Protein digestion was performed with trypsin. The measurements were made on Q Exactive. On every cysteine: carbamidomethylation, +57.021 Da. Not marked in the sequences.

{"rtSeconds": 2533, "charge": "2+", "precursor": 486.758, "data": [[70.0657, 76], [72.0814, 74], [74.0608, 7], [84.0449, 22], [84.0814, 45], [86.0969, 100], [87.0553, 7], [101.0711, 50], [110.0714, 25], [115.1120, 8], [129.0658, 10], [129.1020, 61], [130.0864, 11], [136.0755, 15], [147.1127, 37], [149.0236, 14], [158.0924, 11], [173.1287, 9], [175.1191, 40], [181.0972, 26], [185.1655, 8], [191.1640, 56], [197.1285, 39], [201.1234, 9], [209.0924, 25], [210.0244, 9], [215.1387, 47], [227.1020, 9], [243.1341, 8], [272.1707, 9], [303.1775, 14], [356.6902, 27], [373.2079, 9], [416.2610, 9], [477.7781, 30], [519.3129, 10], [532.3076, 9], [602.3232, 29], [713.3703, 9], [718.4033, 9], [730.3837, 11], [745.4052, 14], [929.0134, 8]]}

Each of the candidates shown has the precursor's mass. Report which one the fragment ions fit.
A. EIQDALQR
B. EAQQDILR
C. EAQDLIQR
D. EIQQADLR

EIQDALQR, choice A.

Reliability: high, 98%
Fragment matches: 84.04 = imm. E-H2O, 86.10 = imm. L/I, 101.07 = imm. Q, 158.09 = y1-NH3, 175.12 = y1, 215.14 = a2, 243.13 = b2, 303.18 = y2, 356.69 = y6-H2O++, 416.26 = y3, 602.32 = y5, 730.38 = y6